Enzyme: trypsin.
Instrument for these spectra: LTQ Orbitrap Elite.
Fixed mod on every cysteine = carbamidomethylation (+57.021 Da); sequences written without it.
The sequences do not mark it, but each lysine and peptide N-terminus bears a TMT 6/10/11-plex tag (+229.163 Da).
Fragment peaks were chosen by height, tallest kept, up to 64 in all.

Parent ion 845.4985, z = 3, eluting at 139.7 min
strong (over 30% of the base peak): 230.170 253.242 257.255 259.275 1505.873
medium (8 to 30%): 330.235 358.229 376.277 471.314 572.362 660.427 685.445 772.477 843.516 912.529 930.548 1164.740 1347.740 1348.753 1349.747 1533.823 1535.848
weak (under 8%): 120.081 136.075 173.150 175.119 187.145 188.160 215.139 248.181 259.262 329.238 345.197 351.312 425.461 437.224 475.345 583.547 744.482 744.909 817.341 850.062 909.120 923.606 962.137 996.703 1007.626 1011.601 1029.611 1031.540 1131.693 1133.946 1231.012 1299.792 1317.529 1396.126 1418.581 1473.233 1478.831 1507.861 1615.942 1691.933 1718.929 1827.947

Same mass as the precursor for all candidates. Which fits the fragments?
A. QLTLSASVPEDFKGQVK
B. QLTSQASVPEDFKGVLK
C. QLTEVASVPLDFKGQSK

Best fit: A

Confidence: secure
Identified fragments: imm F at 120.081 | tag ion at 230.170 | a1 at 330.235 | b1 at 358.229 | y1 at 376.277 | b2 at 471.314 | y2 at 475.345 | b3 at 572.362 | y4 at 660.427 | b4 at 685.445 | a5 at 744.482 | b5 at 772.477 | b6 at 843.516 | b7-H2O at 912.529 | b7 at 930.548 | b8-H2O at 1011.601 | b8 at 1029.611 | y9 at 1505.873